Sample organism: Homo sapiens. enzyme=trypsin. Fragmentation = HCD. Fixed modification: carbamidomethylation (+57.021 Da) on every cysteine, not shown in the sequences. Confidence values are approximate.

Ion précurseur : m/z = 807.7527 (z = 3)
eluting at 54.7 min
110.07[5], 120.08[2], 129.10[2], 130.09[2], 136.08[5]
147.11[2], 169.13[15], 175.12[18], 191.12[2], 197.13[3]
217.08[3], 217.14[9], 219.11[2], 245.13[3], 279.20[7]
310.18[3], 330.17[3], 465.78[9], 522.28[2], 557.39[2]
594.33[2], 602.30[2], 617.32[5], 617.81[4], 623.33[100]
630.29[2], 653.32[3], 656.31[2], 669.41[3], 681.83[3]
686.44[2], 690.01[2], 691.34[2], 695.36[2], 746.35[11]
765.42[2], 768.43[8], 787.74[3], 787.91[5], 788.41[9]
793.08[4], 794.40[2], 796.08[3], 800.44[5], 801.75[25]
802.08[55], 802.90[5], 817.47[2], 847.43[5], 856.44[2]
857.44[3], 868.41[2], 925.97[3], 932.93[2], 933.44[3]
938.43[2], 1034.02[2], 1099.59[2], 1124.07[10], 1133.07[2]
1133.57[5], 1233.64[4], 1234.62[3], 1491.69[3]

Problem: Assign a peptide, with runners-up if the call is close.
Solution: (-17.03)-QIITDHRWSNAGELMELIRR
Confidence in the match: secure

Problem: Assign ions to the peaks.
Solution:
y1 175.12
y4 557.39
y4++ 279.20
y6 817.47
y7++ 465.78
y10++ 594.33
y13++ 787.91
b6 691.34
b11++ 653.32
b12++ 681.83
b13 1491.69
b13++ 746.35
b14++ 802.90
b15++ 868.41
b16++ 932.93
b19++ 1124.07
y5-NH3 669.41
y6-NH3 800.44
y9-NH3 1099.59
y14-NH3++ 857.44
y15-NH3++ 925.97
y17-NH3++ 1034.02
a2 197.13
p-H2O+++ 801.75
p-NH3+++ 802.08
internal TD 217.08
internal LM-CO 217.14
internal LM 245.13
internal ITD 330.17
H immonium 110.07
y13++ isotope 788.41
b16++ isotope 933.44

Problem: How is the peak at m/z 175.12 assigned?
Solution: mz=175.12; ion=y1; description=the last residue (R), charge 1+